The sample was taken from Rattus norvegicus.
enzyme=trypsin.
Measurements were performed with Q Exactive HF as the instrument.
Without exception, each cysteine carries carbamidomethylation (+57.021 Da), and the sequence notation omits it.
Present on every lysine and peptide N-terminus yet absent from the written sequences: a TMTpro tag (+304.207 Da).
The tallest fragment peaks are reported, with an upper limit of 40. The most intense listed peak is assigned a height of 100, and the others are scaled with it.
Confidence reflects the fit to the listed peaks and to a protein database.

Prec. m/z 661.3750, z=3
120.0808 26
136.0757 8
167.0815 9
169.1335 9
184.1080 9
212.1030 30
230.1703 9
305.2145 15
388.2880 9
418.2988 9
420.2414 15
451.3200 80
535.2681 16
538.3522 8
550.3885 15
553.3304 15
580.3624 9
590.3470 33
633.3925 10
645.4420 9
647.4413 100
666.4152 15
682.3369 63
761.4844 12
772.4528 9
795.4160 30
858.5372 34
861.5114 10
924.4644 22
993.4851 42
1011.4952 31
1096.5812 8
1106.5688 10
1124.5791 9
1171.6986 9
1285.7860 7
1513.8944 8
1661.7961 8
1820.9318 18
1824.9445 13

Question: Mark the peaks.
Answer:
451.3200,y1 +K
550.3885,y2 +V
647.4413,y3 +P
761.4844,y4 +N
858.5372,y5 +P
420.2414,b1 +N[Deamidated]
535.2681,b2 +D
682.3369,b3 +F
795.4160,b4 +I
924.4644,b5 +E
1011.4952,b6 +S
1124.5791,b7 +L
993.4851,b6-H2O
1106.5688,b7-H2O
1096.5812,a7
184.1080,internal-PN-CO
212.1030,internal-PN
120.0808,immonium F
305.2145,intact tag

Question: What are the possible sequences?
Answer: N[Deamidated]DFIESLPNPVK
Confidence in the match: secure, 99%
Competing matches: none found